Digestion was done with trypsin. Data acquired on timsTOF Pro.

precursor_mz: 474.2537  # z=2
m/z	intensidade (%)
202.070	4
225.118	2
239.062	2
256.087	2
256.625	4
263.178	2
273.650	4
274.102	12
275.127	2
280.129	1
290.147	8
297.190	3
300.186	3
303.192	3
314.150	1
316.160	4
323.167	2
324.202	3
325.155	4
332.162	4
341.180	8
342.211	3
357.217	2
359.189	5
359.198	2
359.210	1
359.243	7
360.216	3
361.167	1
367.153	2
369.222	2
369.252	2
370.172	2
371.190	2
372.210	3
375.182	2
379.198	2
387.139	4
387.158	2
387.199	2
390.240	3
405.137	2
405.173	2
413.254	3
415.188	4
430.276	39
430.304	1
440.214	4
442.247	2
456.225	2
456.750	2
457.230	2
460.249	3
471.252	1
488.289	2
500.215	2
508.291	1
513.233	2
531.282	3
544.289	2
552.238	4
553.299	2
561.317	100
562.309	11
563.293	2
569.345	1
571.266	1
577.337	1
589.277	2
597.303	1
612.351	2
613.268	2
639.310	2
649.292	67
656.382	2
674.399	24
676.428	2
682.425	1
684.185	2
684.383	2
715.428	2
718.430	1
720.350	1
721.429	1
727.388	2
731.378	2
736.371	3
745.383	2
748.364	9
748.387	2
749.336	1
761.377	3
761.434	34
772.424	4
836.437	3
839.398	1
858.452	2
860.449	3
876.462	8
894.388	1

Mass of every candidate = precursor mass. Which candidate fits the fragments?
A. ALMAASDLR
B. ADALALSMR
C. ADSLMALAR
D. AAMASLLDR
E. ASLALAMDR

Answer C: ADSLMALAR. b and y ions with a match: 2 for A, 3 for B, 7 for C, 2 for D and 2 for E.

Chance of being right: 0.99
Peak annotations: y(3) +LAR (359.243), y(4) +A (430.276), y(5) +M (561.317), y(6) +L (674.399), y(7) +S (761.434), y(8) +D (876.462), b(3) +ADS (274.102), y(3)-NH3 (342.211), y(4)-NH3 (413.254), y(5)-NH3 (544.289), y(7)-H2O(2+) (372.210), y(8)-H2O (858.452), b(5)-H2O (500.215), SLM-H2O internal (314.150), SLM internal (332.162)
Probable co-eluting peptide: SLVPFDDR/2 at m/z 474.74, with y(2) (290.147), y(3) (405.173), y(4) (552.238), y(5) (649.292), y(6) (748.364)